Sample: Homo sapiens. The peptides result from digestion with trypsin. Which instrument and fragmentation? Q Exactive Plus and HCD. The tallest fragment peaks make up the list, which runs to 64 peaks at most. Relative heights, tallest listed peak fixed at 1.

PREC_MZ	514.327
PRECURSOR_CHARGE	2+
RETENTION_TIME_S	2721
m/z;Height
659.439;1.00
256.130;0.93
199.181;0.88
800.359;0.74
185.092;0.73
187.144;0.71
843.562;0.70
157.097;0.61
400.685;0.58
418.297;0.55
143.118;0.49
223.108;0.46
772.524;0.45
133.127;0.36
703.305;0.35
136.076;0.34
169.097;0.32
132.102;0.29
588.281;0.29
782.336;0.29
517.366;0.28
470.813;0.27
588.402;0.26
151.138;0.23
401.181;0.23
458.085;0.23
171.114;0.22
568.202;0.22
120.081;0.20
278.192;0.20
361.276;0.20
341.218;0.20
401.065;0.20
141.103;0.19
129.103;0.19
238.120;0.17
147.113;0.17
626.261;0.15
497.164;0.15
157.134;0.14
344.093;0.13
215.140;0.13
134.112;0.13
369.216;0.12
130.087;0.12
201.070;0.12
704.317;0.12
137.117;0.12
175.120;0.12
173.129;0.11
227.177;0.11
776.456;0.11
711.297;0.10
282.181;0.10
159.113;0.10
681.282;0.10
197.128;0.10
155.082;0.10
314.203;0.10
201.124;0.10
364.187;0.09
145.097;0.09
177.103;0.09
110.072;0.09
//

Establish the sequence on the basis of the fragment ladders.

In neutral form, the 2+ precursor at m/z 514.327 has a mass of 1026.639 Da.

Series: y; read from: C-terminus; start: water plus a proton (19.018):
y1 151.138: +132.120 = K(+4.03)
y3 361.276: +210.138 = possibly L/I + P (order not shown)
y4 418.297: +57.021 = G
y5 517.366: +99.069 = V
y6 588.402: +71.036 = A
y7 659.439: +71.037 = A
y8 772.524: +113.085 = L/I
y9 843.562: +71.038 = A
MH+ exceeds the last y ion by 184.08, corresponding to possibly P + S (order not shown)

The b series is read from the N-terminus and starts from a proton (1.007):
b2 185.092: +184.085 = possibly P + S (order not shown)
b3 256.130: +71.038 = A
b4 369.216: +113.086 = L/I

These steps get as far as [184.085]ALAAVG[210.138]K(+4.03), leaving the gaps open. Read L as L or I.

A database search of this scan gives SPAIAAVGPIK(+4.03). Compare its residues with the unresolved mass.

184.085: SP, 184.085 by calculation
210.138: PI, 210.137 by calculation
The peptide's calculated mass is 1026.638 Da.

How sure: 0.99
Peak identities:
133.127: y1-H2O
134.112: y1-NH3
151.138: y1
157.097: a2
185.092: b2
238.120: b3-H2O
256.130: b3
282.181: internal-PAI
341.218: a4
361.276: y3
369.216: b4
418.297: y4
470.813: y10++
517.366: y5
588.402: y6
659.439: y7
772.524: y8
843.562: y9